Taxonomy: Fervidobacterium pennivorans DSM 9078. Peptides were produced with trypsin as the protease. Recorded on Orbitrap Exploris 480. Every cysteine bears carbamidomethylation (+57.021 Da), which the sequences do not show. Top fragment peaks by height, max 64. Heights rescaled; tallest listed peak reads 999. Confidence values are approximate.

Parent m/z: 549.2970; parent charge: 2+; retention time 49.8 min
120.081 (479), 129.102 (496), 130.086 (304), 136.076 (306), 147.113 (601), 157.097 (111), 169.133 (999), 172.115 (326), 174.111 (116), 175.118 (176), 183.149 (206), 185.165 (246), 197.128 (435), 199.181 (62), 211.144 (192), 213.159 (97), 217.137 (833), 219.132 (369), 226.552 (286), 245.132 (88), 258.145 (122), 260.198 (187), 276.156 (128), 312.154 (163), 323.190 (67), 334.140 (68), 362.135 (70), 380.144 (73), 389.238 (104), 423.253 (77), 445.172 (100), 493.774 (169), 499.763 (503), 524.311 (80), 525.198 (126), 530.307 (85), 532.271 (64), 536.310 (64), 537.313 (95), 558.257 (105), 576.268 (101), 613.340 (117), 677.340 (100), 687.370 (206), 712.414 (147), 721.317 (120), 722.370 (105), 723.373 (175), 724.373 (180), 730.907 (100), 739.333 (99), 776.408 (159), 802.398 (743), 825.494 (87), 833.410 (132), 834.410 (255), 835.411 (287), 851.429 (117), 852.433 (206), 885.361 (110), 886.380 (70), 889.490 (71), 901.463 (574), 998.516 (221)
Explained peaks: 129.10 [y1-H2O], 130.09 [y1-NH3], 136.08 [Imm-Y], 147.11 [y1], 169.13 [a2], 197.13 [b2], 260.20 [y2], 312.15 [int(PVD)], 362.14 [int(DYT-H2O)], 380.14 [int(DYT)], 499.76 [y8^2+], 524.31 [y4], 576.27 [int(PVDYT)], 687.37 [y5], 739.33 [int(PVDYTY)], 802.40 [y6], 901.46 [y7], 998.52 [y8]
Proposed peptide: VPVDYTYIK - 99%
Backbone bonds with an ion: 7 of 8 | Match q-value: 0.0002 | Order not fixed by the main ion series: T6-Y7